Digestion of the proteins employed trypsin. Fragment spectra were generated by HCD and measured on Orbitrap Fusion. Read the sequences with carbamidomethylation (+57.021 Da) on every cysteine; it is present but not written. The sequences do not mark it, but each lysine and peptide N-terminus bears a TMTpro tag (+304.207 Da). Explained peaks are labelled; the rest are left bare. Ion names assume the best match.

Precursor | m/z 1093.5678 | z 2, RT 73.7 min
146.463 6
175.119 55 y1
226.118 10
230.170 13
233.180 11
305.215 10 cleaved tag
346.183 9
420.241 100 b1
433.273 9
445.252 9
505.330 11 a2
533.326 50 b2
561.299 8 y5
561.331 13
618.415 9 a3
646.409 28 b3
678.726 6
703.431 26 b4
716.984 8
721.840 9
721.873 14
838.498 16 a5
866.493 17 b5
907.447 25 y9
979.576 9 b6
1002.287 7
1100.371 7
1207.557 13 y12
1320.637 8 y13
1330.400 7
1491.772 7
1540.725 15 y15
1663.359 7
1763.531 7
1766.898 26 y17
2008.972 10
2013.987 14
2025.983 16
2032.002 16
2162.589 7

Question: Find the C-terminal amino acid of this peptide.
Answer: Arginine (R)

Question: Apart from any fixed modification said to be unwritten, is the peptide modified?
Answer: None.

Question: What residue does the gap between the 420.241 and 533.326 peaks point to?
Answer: Subtraction gives 113.085, which matches the residue mass of leucine or isoleucine (L/I) (113.084).

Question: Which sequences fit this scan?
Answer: DLLGYLNGEASTSASIDR
How sure: 0.99

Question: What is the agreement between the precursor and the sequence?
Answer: The error is +1.1 ppm relative to the theoretical m/z of 1093.5666.

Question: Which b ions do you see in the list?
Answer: b1, b2, b3, b4, b5 and b6.

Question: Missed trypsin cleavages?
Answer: No missed cleavages.